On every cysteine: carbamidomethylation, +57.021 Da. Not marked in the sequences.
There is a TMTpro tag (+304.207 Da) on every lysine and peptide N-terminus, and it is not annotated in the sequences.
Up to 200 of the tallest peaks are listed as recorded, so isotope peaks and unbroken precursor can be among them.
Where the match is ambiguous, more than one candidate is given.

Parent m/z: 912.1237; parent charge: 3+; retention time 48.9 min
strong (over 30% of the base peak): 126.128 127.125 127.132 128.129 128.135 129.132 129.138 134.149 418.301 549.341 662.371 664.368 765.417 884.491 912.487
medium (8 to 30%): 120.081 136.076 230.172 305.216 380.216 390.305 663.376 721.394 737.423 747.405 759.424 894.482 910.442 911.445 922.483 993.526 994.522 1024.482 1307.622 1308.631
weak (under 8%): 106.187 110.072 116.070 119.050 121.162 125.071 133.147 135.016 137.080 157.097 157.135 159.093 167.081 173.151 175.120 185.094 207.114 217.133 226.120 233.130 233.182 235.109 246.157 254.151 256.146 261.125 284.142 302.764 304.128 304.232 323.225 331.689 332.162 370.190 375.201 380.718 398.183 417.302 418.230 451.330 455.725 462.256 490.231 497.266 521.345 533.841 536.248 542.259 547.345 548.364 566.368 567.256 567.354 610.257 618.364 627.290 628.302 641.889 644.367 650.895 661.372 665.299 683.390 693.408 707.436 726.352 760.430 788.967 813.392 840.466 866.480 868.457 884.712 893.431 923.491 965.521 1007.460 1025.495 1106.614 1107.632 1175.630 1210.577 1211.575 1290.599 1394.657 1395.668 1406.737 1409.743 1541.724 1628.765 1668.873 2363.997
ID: IEDPYAISFSPWNPSVHDEAR, high
Modified residues: only the fixed ones | Molecular formula: C118[13C]7H181N29[15N]2O38 | Monoisotopic mass: 2733.3359 Da | Species: Mus musculus | Precursor neutral mass: 2733.349 Da
Annotated peaks: [(175.12, "y1"), (246.16, "y2"), (375.20, "y3"), (490.23, "y4"), (627.29, "y5"), (726.35, "y6"), (813.39, "y7"), (910.44, "y8"), (455.73, "y8++"), (1024.48, "y9"), (1210.58, "y10"), (1307.62, "y11"), (1394.66, "y12"), (1541.72, "y13"), (1628.77, "y14"), (418.30, "b1"), (547.35, "b2"), (662.37, "b3"), (759.42, "b4"), (922.48, "b5"), (993.53, "b6"), (1106.61, "b7"), (610.26, "y5-NH3"), (1007.46, "y9-NH3"), (1290.60, "y11-NH3"), (644.37, "b3-H2O"), (1175.63, "b8-H2O"), (1409.74, "b10-H2O"), (390.31, "a1"), (332.16, "internal-PYA"), (398.18, "internal-PWN"), (536.25, "internal-PSVHD"), (110.07, "Imm-H"), (120.08, "Imm-F"), (136.08, "Imm-Y"), (159.09, "Imm-W"), (305.22, "cleaved tag"), (126.13, "reporter"), (127.13, "reporter"), (127.13, "reporter"), (128.13, "reporter"), (128.14, "reporter"), (129.13, "reporter"), (129.14, "reporter"), (133.15, "reporter"), (134.15, "reporter"), (137.08, "Imm-Y 13C"), (663.38, "b3 13C"), (760.43, "b4 13C"), (911.45, "y8 13C"), (923.49, "b5 13C"), (994.52, "b6 13C"), (1211.58, "y10 13C"), (1308.63, "y11 13C"), (1395.67, "y12 13C")]

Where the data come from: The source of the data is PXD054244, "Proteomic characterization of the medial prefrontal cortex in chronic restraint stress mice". The material is from Mus musculus. Recorded for this sample: material: medial prefrontal cortex. Cleaved with trypsin. Run on Orbitrap Fusion Lumos.